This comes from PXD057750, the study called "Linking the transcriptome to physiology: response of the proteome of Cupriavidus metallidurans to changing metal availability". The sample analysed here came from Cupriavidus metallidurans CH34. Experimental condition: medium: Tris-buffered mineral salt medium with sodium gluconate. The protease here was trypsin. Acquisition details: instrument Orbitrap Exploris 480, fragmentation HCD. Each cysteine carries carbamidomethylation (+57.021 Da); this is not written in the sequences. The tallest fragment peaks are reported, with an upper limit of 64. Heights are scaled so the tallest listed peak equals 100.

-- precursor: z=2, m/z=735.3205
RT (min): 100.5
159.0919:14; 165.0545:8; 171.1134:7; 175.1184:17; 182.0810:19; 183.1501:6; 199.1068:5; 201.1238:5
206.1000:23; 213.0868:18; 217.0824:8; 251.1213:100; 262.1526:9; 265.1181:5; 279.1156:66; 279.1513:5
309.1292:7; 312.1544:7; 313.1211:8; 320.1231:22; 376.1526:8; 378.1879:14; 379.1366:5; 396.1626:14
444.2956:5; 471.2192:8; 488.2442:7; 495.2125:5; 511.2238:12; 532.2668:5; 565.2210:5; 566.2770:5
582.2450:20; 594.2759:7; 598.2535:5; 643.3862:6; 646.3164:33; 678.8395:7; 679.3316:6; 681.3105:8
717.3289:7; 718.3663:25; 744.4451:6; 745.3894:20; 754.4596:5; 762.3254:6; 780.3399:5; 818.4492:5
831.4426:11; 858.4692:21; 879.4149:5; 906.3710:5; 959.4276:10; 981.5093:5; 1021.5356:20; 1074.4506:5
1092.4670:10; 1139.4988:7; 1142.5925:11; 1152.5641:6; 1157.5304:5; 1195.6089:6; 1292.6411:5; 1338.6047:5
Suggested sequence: MFVWGNHSPTMY
Certainty: 0.99
PTMs: none
Theoretical neutral mass: 1468.6268 Da
Precursor error: -0.2 ppm
Share of listed intensity explained: 43%
Backbone bonds with an ion: 8 of 11
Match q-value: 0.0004
Protein: Malate dehydrogenase (mdh, Q1LKG0)
Protein positions: 182-193
Taxon: Cupriavidus metallidurans
Precursor neutral mass: 1468.626 Da
Order not fixed by the main ion series: G5-H7, P9-T10
What each peak is:
159.0919 immonium W
171.1134 int(PT-28)
182.0810 y1
199.1068 int(PT)
251.1213 a2
279.1156 b2
309.1292 int(GNH)
313.1211 y2
378.1879 b3
396.1626 y3-18
495.2125 int(WGNH)
511.2238 y4
598.2535 y5
717.3289 b6-18
906.3710 y8
959.4276 b8
1074.4506 y9-18
1092.4670 y9
1139.4988 b10-18
1157.5304 b10
1338.6047 y11